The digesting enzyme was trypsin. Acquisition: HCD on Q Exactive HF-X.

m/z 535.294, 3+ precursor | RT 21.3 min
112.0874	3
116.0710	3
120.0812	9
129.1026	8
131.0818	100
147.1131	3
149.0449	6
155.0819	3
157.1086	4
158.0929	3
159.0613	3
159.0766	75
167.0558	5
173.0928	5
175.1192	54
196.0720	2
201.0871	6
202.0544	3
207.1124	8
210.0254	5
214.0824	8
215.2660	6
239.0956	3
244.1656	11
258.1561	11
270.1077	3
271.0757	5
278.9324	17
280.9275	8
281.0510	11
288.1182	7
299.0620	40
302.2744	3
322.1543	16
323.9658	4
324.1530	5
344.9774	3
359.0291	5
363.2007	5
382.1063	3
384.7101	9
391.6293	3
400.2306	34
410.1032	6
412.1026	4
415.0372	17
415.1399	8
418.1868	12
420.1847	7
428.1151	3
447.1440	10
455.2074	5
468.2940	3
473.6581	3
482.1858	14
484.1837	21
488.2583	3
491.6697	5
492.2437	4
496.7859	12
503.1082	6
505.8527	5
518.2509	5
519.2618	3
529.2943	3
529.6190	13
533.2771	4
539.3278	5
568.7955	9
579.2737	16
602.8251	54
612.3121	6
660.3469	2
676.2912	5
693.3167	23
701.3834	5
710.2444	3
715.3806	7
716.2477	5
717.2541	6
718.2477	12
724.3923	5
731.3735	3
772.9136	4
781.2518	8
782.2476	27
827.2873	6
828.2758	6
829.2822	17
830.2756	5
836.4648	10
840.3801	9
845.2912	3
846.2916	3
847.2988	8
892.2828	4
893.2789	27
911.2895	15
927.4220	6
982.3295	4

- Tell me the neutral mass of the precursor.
  1602.860 Da, found by subtracting 1.00728 from the m/z and multiplying the difference by 3.

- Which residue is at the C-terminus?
  R (arginine).

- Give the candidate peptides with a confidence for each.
  RKDPDRPAEAPPVR
Confidence in the match: 0.99

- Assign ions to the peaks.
  175.1192 y1+; 468.2940 y4+; 539.3278 y5+; 836.4648 y8+; 496.7859 y9++; 602.8251 y11++; 660.3469 y12++; 724.3923 y13++; 400.2306 b3+; 612.3121 b5+; 384.7101 b6++; 533.2771 b9++; 568.7955 b10++; 715.3806 b13++; 157.1086 y1-H2O+; 158.0929 y1-NH3+; 529.2943 p-H2O+++; 529.6190 p-NH3+++; 112.0874 imm R-NH3
Likely interfering peptide: GSSFNSETSR (2+, m/z 536.24): 363.2007 y3+; 492.2437 y4+; 579.2737 y5+; 693.3167 y6+; 927.4220 y8+